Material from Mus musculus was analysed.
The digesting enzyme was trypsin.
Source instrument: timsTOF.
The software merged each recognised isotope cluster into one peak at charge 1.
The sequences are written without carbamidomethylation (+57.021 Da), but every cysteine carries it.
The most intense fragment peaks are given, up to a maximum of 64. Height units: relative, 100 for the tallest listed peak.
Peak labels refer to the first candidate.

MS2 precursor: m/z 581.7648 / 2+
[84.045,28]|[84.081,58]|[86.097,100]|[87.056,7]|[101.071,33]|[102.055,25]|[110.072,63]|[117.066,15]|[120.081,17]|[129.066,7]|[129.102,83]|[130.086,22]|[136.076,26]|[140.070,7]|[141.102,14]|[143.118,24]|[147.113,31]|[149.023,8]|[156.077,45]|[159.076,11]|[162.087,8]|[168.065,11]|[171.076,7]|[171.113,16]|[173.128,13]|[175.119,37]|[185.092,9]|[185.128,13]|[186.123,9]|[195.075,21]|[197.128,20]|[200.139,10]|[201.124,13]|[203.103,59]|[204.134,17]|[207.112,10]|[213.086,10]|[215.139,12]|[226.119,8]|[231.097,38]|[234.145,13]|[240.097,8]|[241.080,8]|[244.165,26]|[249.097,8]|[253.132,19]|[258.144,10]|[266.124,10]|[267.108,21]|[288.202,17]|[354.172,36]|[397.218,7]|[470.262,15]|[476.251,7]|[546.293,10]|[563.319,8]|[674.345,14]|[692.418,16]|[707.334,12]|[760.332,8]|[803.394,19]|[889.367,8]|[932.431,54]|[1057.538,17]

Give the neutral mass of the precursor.
Applying (m/z − 1.00728) × 2 yields 1161.515 Da.

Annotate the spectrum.
  175.119 y1 +R
  288.202 y2 +L
  674.345 y5 +QEE
  803.394 y6 +E
  932.431 y7 +E
  231.097 b2 +TE
  213.086 b2-H2O
  203.103 a2
  84.045 immonium E-H2O
  86.097 immonium L/I
  101.071 immonium Q
  102.055 immonium E

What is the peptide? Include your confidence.
TEEEQEELR
P(correct): 99%

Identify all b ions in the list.
b2.

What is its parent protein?
Tumor protein D52 (Tpd52, Q62393), residues 71 to 79.

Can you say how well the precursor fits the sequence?
Taking 581.7648 as the calculated m/z, the error equals +0.1 ppm.